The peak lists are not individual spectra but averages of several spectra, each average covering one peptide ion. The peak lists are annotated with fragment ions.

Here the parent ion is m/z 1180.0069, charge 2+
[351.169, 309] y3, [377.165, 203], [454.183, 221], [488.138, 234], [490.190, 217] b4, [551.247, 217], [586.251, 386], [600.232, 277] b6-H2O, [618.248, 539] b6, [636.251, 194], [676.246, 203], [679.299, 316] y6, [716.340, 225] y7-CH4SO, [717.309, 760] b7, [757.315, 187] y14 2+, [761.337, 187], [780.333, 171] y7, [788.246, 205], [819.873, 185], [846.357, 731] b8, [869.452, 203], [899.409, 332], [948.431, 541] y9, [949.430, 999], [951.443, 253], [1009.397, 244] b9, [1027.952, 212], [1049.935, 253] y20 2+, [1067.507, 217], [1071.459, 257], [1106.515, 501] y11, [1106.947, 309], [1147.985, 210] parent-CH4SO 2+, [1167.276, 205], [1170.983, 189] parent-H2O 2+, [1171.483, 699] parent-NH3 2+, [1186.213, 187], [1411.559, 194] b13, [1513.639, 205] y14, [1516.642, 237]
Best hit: M[+15.9949]LNDGAVEYEDGTPATEAQM[+15.9949]GK
Chance of being right: 0.99
Calculated mass: 2357.9992 Da
Intensity explained: 55%
Bond coverage: 11 of 21
Residues whose order the peaks leave open: M1-L2, N3-D4, G5-A6, E10-D11, G12-T13, P14-A15, E17-Q19, M20-K22

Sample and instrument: Taxonomy: Zea mays. Acquired with CID fragmentation.